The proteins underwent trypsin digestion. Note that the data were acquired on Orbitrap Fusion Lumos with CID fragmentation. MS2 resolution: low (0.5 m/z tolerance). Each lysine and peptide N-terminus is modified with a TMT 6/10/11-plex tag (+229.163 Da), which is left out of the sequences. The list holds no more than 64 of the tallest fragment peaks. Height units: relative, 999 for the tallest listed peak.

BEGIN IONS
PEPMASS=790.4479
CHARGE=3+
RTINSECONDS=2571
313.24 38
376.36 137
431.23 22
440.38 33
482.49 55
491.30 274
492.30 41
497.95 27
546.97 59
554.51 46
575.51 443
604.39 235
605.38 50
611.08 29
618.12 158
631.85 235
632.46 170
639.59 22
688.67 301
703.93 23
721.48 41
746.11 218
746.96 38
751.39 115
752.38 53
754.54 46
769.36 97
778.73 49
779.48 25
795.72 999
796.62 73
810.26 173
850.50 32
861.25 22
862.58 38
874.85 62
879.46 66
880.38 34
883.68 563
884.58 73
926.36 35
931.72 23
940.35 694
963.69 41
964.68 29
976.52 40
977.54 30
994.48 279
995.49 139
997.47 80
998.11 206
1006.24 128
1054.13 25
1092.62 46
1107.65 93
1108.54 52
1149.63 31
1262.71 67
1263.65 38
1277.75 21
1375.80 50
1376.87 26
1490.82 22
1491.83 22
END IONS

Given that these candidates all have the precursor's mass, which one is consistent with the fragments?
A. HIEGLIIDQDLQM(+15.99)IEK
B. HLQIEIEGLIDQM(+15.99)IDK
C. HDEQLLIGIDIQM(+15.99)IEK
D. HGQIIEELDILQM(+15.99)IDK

(B)
Match counts for b and y ions: 6 for A, 32 for B, 7 for C and 18 for D.

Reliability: 0.99
Peaks accounted for:
mz,ion
376.36,y1 or y4++
440.38,y5++
491.30,y2
492.30,y2 isotope
546.97,b7++
575.51,b8++
604.39,y3
605.38,y3 isotope
631.85,b9++
688.67,b10++
703.93,y10++
721.48,b4
746.11,b11++
751.39,y4
752.38,y4 isotope
810.26,b12++
850.50,b5
879.46,y5
880.38,y5 isotope
883.68,b13++
940.35,b14++
963.69,b6
964.68,b6 isotope
976.52,y6-H2O
994.48,y6
995.49,y6 isotope
997.47,b15++
1092.62,b7
1107.65,y7
1108.54,y7 isotope
1149.63,b8
1262.71,b9
1263.65,b9 isotope
1277.75,y9
1375.80,b10
1376.87,b10 isotope
1490.82,b11
1491.83,b11 isotope